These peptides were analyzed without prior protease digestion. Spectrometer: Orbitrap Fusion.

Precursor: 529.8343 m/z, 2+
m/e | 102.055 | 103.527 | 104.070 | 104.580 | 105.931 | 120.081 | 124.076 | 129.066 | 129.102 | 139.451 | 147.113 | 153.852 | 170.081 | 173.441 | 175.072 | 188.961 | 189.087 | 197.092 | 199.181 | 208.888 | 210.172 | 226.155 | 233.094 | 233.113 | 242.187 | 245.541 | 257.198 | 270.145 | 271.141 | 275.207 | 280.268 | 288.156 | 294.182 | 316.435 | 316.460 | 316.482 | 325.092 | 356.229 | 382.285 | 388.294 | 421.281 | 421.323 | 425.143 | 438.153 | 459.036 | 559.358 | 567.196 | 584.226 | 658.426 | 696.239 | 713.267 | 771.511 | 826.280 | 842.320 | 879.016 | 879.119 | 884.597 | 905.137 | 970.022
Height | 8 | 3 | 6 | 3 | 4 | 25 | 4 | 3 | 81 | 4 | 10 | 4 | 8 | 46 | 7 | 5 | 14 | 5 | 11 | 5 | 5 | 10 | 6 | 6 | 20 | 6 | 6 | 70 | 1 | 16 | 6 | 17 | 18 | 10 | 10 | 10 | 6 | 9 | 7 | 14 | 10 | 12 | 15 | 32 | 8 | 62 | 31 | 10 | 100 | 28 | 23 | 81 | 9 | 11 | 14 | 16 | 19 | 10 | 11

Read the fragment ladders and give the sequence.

The precursor has m/z 529.8343 and charge 2+, which gives a neutral mass of 1057.654 Da.

y ladder, starting at 19.018 for water plus a proton, read from the C-terminus:
y1 147.113: +128.095 = K
y2 275.207: +128.094 = K
y3 388.294: +113.087 = L/I
y5 559.358: +171.064 = tentatively G + N, order unknown
y6 658.426: +99.068 = V
y7 771.511: +113.085 = L/I
y8 884.597: +113.086 = L/I
Mass difference, last y ion to MH+: 174.06 = tentatively A + C, or S + S, order unknown

b ladder, starting at 1.007 for a proton, read from the N-terminus:
b2 175.072: +174.065 = tentatively A + C, or S + S, order unknown
b3 288.156: +113.084 = L/I

Putting the steps together: [gap 174.065]LLV[gap 171.064]LKK. This is not a full sequence. I and L are not distinguished.

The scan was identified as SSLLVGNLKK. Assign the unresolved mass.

Gap 174.065 -> SS (174.064)
Gap 171.064 -> GN (171.064)
Its calculated mass is 1057.650 Da, and the precursor gives 1057.654.

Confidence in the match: confident
Annotation: y1-H2O at 129.102, y1 at 147.113, b2 at 175.072, y2-H2O at 257.198, b3-H2O at 270.145, internal VGN at 271.141, y2 at 275.207, b3 at 288.156, internal NLK at 356.229, y3 at 388.294, y5 at 559.358, y6 at 658.426, y7 at 771.511, y8 at 884.597